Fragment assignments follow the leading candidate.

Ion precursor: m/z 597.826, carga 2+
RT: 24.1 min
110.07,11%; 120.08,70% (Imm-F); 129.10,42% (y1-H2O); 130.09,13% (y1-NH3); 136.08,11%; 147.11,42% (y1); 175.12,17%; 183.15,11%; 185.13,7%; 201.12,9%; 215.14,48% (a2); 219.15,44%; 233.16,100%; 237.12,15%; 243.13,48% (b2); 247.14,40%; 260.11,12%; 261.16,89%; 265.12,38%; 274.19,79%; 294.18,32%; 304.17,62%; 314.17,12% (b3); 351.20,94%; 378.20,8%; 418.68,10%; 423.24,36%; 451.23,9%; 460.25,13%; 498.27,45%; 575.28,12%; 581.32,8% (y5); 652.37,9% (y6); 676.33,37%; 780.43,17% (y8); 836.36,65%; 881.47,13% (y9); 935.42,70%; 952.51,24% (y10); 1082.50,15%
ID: IEATGAASFTVK
Probability: 90%
Mods: none; Chemical formula: C53H87N13O18; Monoisotopic mass: 1193.6292 Da; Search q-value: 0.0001; Observed mass: 1193.637 Da
Likely co-fragmented peptide: IFVC(cam)TDADVR, 2+, precursor 598.29. Ions: 175.12 is y1; 261.16 is b2; 274.19 is y2; 460.25 is y4; 575.28 is y5; 676.33 is y6; 836.36 is y7; 935.42 is y8

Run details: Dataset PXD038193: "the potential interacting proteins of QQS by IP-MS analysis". Sampled organism(s): Arabidopsis thaliana. Sample conditions: material: anthers; time: flower stage 12-15; genotype: QQS overexpression (35S:QQS-GFP); extract: anti-GFP immunoprecipitation. Cleavage enzyme: trypsin. Instrument and fragmentation method: LTQ, HCD.